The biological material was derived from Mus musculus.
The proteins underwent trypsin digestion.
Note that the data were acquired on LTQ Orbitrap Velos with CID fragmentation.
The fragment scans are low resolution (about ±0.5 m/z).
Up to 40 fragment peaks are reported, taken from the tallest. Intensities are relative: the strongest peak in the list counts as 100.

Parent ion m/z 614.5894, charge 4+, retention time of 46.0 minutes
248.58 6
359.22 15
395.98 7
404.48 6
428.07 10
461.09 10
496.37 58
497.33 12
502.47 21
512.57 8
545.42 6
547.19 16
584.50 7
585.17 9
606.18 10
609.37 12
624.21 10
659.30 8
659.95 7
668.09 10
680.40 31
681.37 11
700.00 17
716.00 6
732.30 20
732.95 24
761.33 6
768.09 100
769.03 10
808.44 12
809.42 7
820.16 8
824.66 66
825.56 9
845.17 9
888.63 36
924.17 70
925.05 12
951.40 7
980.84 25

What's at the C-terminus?
The residue is arginine (R).

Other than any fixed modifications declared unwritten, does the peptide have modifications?
Yes. Modification list: a TMT 6/10/11-plex tag on the N-terminus.

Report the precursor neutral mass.
Take the m/z, subtract 1.00728, multiply what remains by 4, and you get 2454.328 Da.

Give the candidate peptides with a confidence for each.
(+229.16)-SAAFSEEQRVEALQAIHLAR (0.99)

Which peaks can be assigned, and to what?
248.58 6 y4^2
359.22 15 y3
395.98 7 n/a
404.48 6 n/a
428.07 10 n/a
461.09 10 n/a
496.37 58 y4
497.33 12 y4 13C
502.47 21 y13^3
512.57 8 n/a
545.42 6 y14^3
547.19 16 n/a
584.50 7 n/a
585.17 9 n/a
606.18 10 b4
609.37 12 y5
624.21 10 n/a
659.30 8 b10-17^2 or b10-18^2
659.95 7 n/a
668.09 10 b10^2
680.40 31 y6
681.37 11 y6 13C
700.00 17 b17^3
716.00 6 n/a
732.30 20 b11^2
732.95 24 n/a
761.33 6 b19^3
768.09 100 b12^2
769.03 10 n/a
808.44 12 y7
809.42 7 y7 13C
820.16 8 n/a
824.66 66 b13^2
825.56 9 n/a
845.17 9 n/a
888.63 36 b14^2
924.17 70 b15^2
925.05 12 n/a
951.40 7 b7
980.84 25 b16^2

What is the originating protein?
Peroxisome assembly protein 26 (Pex26, Q8BGI5), residues 180 to 199.